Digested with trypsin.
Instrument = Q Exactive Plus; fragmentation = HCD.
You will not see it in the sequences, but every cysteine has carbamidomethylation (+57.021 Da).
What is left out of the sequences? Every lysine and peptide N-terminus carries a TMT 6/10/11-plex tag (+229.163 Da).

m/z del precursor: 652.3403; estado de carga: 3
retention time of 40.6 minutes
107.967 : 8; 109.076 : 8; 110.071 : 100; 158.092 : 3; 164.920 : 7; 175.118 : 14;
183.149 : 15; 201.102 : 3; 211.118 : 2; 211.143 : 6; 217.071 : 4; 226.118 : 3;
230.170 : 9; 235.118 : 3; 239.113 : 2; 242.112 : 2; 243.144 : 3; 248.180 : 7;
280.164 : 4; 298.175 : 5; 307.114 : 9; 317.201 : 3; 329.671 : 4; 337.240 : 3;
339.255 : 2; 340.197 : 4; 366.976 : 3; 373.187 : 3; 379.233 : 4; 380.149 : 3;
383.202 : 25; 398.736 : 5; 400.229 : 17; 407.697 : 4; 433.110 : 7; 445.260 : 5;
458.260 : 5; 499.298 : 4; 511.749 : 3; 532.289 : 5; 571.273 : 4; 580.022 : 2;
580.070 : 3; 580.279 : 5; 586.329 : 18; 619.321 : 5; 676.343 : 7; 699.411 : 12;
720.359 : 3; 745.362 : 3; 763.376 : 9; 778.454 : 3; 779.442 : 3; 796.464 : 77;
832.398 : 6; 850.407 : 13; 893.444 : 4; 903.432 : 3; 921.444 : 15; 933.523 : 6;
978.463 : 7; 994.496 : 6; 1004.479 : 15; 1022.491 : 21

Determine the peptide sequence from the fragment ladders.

The precursor at m/z 652.3403, charge 3+, has a neutral mass of 1953.999 Da.

y ladder as read from the C-terminus, with water plus a proton (19.018) as the base:
y1 175.118: +156.100 = R
y 400.229: +225.111 = a gap that fits P + Q (order open)
y 499.298: +99.069 = V
y 586.329: +87.031 = S
y 699.411: +113.082 = L/I
y 796.464: +97.053 = P
y 933.523: +137.059 = H
From the last y ion up to MH+: 1021.48 = a gap (residues unknown)

Here is the b series, read from the N-terminus and starting from a proton (1.007):
b1 317.201: +316.194 = S with the terminal +229.16
b2 445.260: +128.059 = Q
b3 532.289: +87.029 = S
b4 619.321: +87.032 = S
b5 676.343: +57.022 = G
b6 763.376: +87.033 = S
b7 850.407: +87.031 = S
b8 921.444: +71.037 = A
b9 1022.491: +101.047 = T

Partial sequence: SQSSGSSATHPLSV<gap 225.111>R. Read L as L or I.

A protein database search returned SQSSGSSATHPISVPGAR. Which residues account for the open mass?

225.111: PGA, 225.111 by calculation
Its calculated mass is 1954.007 Da, and the precursor gives 1953.999.

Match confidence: very high
What each peak is:
m/z 175.12: y1
m/z 400.23: y4
m/z 499.30: y5
m/z 586.33: y6
m/z 699.41: y7
m/z 796.46: y8
m/z 398.74: y8^2
m/z 933.52: y9
m/z 317.20: b1
m/z 445.26: b2
m/z 532.29: b3
m/z 619.32: b4
m/z 676.34: b5
m/z 763.38: b6
m/z 850.41: b7
m/z 921.44: b8
m/z 1022.49: b9
m/z 580.28: b10^2
m/z 158.09: y1-NH3
m/z 383.20: y4-NH3
m/z 778.45: y8-H2O
m/z 779.44: y8-NH3
m/z 458.26: y9-H2O^2
m/z 745.36: b6-H2O
m/z 832.40: b7-H2O
m/z 903.43: b8-H2O
m/z 1004.48: b9-H2O
m/z 571.27: b10-H2O^2
m/z 893.44: a8
m/z 994.50: a9
m/z 183.15: int. PI-CO
m/z 211.12: int. TH-CO
m/z 211.14: int. PI
m/z 226.12: int. PGA
m/z 235.12: int. HP
m/z 239.11: int. TH
m/z 280.16: int. PIS-H2O
m/z 298.18: int. PIS
m/z 110.07: immonium H
m/z 230.17: cleaved tag